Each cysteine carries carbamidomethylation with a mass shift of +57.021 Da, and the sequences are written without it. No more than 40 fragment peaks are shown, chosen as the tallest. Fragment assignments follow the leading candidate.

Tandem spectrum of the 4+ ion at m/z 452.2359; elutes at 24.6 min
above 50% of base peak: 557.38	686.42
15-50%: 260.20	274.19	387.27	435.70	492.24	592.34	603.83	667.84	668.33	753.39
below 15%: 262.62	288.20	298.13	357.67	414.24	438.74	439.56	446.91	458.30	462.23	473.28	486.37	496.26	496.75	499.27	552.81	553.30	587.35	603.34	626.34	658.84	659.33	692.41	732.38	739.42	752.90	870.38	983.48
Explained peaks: 274.19 -> y2 +VR; 626.34 -> y5 +THN; 739.42 -> y6 +L; 438.74 -> y7^2+ +H; 496.26 -> y8^2+ +D; 667.84 -> y11^2+ +ETL; 752.90 -> y13^2+ +GL; 658.84 -> y11-H2O^2+; 659.33 -> y11-NH3^2+
Peptide matches:
#1 N[+0.9840]SVGLETLDHLTHNVR (40%)
#2 NSVGLETLDHLTHNVR selected as M+1 (25%)
Measured neutral mass: 1804.914 Da

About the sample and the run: Derived from Myxococcus xanthus DK 1622. The sample: strain: DK1622 background; material: cells. The peptides result from digestion with trypsin. The measurements used Orbitrap Exploris 480 as the mass spectrometer and HCD for fragmentation.